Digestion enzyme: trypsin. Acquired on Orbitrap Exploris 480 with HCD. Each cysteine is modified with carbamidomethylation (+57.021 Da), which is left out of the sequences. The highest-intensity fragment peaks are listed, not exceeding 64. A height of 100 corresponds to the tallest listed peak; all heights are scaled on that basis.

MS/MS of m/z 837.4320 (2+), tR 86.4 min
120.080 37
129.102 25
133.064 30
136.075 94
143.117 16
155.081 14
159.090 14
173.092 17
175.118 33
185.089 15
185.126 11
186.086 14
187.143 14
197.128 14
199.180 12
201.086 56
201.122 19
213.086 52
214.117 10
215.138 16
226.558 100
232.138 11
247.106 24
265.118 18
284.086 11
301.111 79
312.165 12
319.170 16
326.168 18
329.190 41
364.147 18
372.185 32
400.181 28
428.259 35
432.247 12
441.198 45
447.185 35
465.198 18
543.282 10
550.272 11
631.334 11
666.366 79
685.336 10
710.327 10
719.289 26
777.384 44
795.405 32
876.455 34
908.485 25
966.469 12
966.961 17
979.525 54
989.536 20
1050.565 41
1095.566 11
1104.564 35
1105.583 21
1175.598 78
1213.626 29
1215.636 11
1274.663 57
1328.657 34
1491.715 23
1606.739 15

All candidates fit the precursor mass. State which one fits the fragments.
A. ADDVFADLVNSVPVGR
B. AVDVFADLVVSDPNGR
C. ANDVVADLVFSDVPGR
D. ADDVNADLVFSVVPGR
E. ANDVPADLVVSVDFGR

C, sequence ANDVVADLVFSDVPGR. The b and y ions that match come to 3 for A, 3 for B, 14 for C, 4 for D and 6 for E.

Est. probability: 0.99
Peak labels: Imm-F at 120.080 | y1 at 175.118 | b2 at 186.086 | y2 at 232.138 | b3-NH3 at 284.086 | b3 at 301.111 | y3-NH3 at 312.165 | y3 at 329.190 | a4 at 372.185 | b4 at 400.181 | y4 at 428.259 | y5 at 543.282 | y7 at 777.384 | y8 at 876.455 | y9 at 989.536 | y10 at 1104.564 | y11 at 1175.598 | y12 at 1274.663